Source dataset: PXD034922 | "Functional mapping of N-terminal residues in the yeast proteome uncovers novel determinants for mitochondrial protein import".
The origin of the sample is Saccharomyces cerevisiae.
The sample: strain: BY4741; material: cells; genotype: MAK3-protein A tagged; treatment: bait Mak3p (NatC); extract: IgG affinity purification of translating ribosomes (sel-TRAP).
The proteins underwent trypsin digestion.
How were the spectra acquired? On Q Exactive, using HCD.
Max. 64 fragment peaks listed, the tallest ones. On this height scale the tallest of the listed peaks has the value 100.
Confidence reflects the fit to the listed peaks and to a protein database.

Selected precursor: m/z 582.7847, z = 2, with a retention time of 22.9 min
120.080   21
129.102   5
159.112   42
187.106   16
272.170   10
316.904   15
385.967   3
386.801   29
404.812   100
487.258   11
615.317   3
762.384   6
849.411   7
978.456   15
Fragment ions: 487.258 [y4], 615.317 [y5], 762.384 [y6], 849.411 [y7], 978.456 [y8], 187.106 [b2], 159.112 [a2], 120.080 [Imm-F]
ID: SVESFQSPQR
Reliability: very strong, 99%
Next best: none in contention
Modifications: none; Monoisotopic mass: 1163.5571 Da; Mass error: -1.9 ppm; Protein match: Actin-regulating kinase PRK1 (PRK1, P40494); Position in protein: 428-437; Precursor neutral mass: 1163.555 Da